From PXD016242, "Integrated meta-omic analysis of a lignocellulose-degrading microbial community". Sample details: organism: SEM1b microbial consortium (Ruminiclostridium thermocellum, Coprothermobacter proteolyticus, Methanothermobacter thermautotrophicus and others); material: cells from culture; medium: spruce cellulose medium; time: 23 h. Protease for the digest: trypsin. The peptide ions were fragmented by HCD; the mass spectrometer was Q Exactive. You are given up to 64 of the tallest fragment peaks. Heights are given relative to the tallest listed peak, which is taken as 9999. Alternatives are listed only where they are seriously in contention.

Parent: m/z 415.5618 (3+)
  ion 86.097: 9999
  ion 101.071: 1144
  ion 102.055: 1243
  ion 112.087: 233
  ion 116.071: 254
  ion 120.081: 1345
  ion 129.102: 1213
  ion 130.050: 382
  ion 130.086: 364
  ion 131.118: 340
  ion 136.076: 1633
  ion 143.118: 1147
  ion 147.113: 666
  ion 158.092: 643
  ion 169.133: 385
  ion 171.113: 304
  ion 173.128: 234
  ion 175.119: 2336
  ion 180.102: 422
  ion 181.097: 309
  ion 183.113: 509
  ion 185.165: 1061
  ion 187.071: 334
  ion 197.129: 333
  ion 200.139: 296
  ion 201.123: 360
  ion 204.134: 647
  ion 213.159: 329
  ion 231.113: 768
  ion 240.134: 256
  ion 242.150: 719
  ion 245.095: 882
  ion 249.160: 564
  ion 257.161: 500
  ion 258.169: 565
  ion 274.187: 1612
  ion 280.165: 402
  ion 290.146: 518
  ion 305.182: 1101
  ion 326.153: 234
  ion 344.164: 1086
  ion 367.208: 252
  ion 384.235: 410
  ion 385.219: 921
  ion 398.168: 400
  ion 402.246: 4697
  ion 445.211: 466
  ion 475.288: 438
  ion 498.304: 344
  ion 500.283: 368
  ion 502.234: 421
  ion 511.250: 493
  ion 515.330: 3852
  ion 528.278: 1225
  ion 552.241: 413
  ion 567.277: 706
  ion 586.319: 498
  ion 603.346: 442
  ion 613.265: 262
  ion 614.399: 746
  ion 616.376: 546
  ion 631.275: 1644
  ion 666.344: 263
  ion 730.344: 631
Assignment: M(ox)PVTGEVLQVR
P(correct): 99%
Formula: C53H93N15O17S; Theoretical neutral mass: 1243.6595 Da; Precursor mass error: +3.3 ppm; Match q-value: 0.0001; Observed mass: 1243.664 Da
Annotation: 86.097 = immonium L/I | 101.071 = immonium Q | 102.055 = immonium E | 112.087 = immonium R-NH3 | 158.092 = y1-NH3 | 169.133 = int PV-CO | 173.128 = int VT-CO | 175.119 = y1 | 181.097 = b2-CH4SO | 183.113 = int VT-H2O | 185.165 = int VL-CO | 187.071 = int GE | 197.129 = int PV | 201.123 = int VT | 213.159 = int VL | 242.150 = int LQ | 245.095 = b2 | 257.161 = y2-NH3 | 258.169 = y4 2+ | 274.187 = y2 | 280.165 = b3-CH4SO | 326.153 = b3-H2O | 344.164 = b3 | 384.235 = y3-H2O | 385.219 = y3-NH3 | 402.246 = y3 | 445.211 = b4 | 498.304 = y4-NH3 | 502.234 = b5 | 515.330 = y4 | 567.277 = b6-CH4SO | 613.265 = b6-H2O | 614.399 = y5 | 631.275 = b6 | 666.344 = b7-CH4SO | 730.344 = b7